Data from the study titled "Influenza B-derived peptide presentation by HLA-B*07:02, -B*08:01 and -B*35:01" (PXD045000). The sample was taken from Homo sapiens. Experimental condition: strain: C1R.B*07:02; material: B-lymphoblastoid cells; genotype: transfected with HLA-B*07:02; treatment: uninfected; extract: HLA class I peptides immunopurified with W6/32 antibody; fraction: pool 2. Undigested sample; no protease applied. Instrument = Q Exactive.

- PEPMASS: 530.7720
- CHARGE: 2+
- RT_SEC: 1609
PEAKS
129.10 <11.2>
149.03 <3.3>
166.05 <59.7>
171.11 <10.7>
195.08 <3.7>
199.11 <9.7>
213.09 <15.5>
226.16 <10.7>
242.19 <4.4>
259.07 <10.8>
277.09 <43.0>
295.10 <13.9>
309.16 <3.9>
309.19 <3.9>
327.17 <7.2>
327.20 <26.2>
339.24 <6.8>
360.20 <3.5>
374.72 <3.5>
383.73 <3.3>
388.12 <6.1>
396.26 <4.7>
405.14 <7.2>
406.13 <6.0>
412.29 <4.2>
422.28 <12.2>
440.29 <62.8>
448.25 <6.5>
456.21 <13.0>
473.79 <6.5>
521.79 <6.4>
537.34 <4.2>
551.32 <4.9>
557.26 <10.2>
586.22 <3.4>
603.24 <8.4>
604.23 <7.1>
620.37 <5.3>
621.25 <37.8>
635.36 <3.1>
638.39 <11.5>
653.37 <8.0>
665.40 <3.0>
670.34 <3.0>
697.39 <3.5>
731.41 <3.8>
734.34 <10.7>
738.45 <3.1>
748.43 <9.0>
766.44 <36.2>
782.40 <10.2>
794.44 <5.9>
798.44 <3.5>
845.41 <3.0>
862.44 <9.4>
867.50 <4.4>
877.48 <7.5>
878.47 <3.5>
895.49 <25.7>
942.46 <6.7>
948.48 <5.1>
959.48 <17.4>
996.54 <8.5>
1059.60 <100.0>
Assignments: 166.05 = y1 +M[+15.9949]; 295.10 = y2 +E; 621.25 = y5 +PTQ; 734.34 = y6 +I; 862.44 = y7 +K; 959.48 = y8 +P; 199.11 = b2 +TP; 327.20 = b3 +K; 440.29 = b4 +I; 537.34 = b5 +P; 638.39 = b6 +T; 766.44 = b7 +Q; 383.73 = b7²⁺; 895.49 = b8 +E; 448.25 = b8²⁺; 277.09 = y2-H2O; 405.14 = y3-H2O; 406.13 = y3-NH3; 557.26 = y5-CH4SO; 603.24 = y5-H2O; 604.23 = y5-NH3; 670.34 = y6-CH4SO; 798.44 = y7-CH4SO; 845.41 = y7-NH3; 942.46 = y8-NH3; 309.19 = b3-H2O; 422.28 = b4-H2O; 620.37 = b6-H2O; 748.43 = b7-H2O; 374.72 = b7-H2O²⁺; 877.48 = b8-H2O; 878.47 = b8-NH3; 171.11 = a2; 412.29 = a4; 738.45 = a7; 867.50 = a8; 226.16 = int PK; 242.19 = int KI; 309.16 = int PTQ-H2O; 327.17 = int PTQ; 339.24 = int PKI; 456.21 = int PTQE; 665.40 = int PKIPTQ
Best hit: TPKIPTQEM[+15.9949] - 99%
Matched intensity: 71%
Cleavages seen: 8 of 8
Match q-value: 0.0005
Species: Homo sapiens
Order taken from the database: none